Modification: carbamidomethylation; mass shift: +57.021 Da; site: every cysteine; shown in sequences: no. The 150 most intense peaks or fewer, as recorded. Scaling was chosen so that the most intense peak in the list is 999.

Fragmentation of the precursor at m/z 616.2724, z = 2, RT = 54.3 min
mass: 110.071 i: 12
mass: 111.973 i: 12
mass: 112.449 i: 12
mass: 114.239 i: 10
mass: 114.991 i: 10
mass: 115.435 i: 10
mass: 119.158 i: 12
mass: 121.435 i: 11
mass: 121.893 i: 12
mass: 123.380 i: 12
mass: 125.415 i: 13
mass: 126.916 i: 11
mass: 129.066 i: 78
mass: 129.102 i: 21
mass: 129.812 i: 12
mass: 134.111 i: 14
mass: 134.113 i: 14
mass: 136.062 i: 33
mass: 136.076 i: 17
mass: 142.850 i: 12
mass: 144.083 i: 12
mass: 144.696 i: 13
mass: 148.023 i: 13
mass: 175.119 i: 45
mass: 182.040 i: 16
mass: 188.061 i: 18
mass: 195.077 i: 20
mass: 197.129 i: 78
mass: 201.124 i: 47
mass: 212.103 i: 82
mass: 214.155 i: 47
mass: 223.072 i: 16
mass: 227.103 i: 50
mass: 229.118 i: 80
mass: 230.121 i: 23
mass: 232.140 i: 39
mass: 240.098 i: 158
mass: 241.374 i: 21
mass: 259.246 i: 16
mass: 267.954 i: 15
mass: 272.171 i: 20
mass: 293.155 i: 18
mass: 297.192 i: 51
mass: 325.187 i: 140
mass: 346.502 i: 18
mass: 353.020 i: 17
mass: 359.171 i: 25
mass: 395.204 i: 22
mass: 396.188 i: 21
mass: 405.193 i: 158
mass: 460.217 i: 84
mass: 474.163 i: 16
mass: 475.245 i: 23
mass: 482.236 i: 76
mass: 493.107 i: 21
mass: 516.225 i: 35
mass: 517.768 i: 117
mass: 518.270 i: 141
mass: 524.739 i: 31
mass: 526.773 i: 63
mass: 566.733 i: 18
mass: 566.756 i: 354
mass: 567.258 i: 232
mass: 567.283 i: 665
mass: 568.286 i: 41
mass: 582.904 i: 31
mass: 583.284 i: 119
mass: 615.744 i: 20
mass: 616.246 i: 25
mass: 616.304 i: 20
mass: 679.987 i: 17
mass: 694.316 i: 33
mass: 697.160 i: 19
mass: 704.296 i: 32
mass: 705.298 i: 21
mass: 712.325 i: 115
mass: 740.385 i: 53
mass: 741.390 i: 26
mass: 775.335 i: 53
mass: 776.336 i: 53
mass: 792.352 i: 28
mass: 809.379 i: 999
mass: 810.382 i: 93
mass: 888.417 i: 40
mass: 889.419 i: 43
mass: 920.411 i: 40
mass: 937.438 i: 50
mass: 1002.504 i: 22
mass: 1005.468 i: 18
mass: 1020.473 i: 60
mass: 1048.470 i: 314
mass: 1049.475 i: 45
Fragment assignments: {"175.12": "y1 +R", "232.14": "y2 +G", "395.20": "y3 +Y", "482.24": "y4 +S", "583.28": "y5 +T", "712.33": "y6 +E", "809.38": "y7 +P", "405.19": "y7²⁺", "937.44": "y8 +Q", "694.32": "y6-H2O", "792.35": "y7-NH3", "396.19": "y7-H2O²⁺", "920.41": "y8-NH3", "460.22": "y8-H2O²⁺", "1020.47": "y9-H3PO4", "197.13": "b2-H3PO4", "325.19": "b3-H3PO4", "567.28": "prec-H3PO4²⁺", "227.10": "internal-PE", "136.08": "immonium Y", "810.38": "y7 13C"}
Rank 1: LT[+79.9663]QPETSYGR
Estimated confidence: 99%
Modified residues: phosphorylation on T2 | Calculated monoisotopic mass: 1230.5282 Da | Intensity explained: 49% | Backbone bonds with an ion: 8 of 9 | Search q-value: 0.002 | Protein match: Drebrin-like protein (Dbnl, Q62418) | Species: Mus musculus | Measured neutral mass: 1230.530 Da

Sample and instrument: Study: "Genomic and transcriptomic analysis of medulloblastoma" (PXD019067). The sample was prepared from Mus musculus. Cleaved with trypsin. Analysis was carried out on LTQ Orbitrap Elite.